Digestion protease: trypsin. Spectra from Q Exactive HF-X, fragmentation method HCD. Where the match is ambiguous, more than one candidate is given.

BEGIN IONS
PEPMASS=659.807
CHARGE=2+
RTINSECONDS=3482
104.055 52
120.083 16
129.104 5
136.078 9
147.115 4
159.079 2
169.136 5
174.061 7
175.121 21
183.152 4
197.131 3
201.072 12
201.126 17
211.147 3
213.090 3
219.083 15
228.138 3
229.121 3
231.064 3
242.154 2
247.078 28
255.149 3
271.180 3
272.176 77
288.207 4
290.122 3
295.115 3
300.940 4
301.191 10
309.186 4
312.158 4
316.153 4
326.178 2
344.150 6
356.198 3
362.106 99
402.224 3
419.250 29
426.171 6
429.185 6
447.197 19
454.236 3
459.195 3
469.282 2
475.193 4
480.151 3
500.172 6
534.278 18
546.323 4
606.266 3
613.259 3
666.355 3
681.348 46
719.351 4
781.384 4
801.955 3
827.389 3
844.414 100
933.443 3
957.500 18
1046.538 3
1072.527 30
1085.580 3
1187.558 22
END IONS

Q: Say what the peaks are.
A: 175.121 y1; 288.207 y2; 419.250 y3; 534.278 y4; 681.348 y5; 844.414 y6; 957.500 y7; 1072.527 y8; 1187.558 y9; 247.078 b2; 362.106 b3; 475.193 b4; 271.180 y2-NH3; 402.224 y3-NH3; 827.389 y6-NH3; 219.083 a2; 447.197 a4; 201.126 DI-CO internal; 229.121 DI internal; 231.064 DD internal; 344.150 DDI internal; 426.171 YFD internal; 104.055 imm M; 120.083 imm F; 136.078 imm Y

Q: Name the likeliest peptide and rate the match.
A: MDDIYFDMLR, firm, 99%

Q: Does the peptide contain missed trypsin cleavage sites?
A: None.

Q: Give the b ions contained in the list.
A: b2, b3 and b4.

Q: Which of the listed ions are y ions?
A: y1, y2, y3, y4, y5, y6, y7, y8 and y9.

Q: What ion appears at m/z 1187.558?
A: Peak at m/z 1187.558, assigned y9: the last 9 residues (DDIYFDMLR), charge 1+.